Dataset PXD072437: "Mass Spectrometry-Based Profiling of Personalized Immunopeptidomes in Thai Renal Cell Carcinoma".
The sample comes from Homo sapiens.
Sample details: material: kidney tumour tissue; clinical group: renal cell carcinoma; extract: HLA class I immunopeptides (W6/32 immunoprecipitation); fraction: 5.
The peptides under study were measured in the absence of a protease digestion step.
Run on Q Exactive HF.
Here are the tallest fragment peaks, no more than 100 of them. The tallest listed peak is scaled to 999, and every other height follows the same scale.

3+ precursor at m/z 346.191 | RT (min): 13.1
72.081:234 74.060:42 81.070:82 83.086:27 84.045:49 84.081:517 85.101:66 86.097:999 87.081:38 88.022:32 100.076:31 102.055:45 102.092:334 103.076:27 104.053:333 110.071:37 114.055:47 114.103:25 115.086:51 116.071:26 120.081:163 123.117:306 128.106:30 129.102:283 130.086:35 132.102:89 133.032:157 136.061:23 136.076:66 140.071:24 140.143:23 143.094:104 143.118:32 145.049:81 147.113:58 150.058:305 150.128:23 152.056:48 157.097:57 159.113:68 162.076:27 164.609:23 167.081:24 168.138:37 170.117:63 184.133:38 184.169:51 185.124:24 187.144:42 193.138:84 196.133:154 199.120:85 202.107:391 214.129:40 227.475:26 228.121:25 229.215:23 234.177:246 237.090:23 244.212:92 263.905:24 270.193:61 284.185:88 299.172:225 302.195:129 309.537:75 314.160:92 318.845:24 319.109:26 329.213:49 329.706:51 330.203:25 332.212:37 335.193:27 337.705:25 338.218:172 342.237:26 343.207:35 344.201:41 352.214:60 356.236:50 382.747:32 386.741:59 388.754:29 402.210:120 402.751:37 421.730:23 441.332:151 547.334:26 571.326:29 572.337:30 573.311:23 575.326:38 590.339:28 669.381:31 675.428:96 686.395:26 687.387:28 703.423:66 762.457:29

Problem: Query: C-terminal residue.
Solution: Methionine, symbol M.

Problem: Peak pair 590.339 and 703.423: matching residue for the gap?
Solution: The distance between the peaks is 113.084, which fits the residue mass of leucine or isoleucine (L/I), 113.084.

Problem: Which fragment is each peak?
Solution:
150.058  y(1) +M
237.090  y(2) +S
356.236  b(3) +KAR
590.339  b(5) +FS
703.423  b(6) +I
352.214  b(6) 2+
573.311  b(5)-NH3
686.395  b(6)-NH3
343.207  b(6)-H2O 2+
675.428  a(6)
84.081  K-NH3 immonium
86.097  L/I immonium
104.053  M immonium
120.081  F immonium

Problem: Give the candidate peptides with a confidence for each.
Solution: KARFSIPSM, probability 98%